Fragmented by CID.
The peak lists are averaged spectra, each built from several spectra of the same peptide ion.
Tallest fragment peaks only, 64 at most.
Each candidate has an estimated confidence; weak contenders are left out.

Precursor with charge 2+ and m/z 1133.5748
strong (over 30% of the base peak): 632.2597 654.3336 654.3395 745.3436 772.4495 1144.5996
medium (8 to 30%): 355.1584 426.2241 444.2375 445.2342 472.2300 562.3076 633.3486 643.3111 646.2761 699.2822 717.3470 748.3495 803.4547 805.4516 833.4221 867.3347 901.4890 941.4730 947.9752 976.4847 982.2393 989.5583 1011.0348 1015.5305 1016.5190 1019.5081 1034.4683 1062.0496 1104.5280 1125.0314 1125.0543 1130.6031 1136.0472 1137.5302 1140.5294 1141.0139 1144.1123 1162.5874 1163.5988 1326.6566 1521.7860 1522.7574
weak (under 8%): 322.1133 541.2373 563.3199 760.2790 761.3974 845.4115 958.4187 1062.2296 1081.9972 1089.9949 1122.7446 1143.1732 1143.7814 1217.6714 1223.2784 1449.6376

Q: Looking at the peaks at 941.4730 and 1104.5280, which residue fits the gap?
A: The residue matching the gap of 163.0550 is tyrosine (Y), residue mass 163.0633.

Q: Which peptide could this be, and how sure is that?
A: DLSGVC(+57.02)LPVYFNEPLSSLQK
Probability correct: 99%

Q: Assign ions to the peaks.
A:
y5: 562.3076
y7: 772.4495
y8: 901.4890
y9: 1015.5305
y10: 1162.5874
y13: 1521.7860
y13^2: 761.3974
y18^2: 1019.5081
b5: 472.2300
b6: 632.2597
b7: 745.3436
b9: 941.4730
b10: 1104.5280
y10-H2O: 1144.5996
y11-H2O^2: 654.3336
b4-H2O: 355.1584
a5: 444.2375
a7: 717.3470
p-NH3^2: 1125.0543
y5+i: 563.3199
y9+i: 1016.5190
y10+i: 1163.5988

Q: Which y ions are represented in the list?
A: y5, y7, y8, y9, y10, y13 and y18.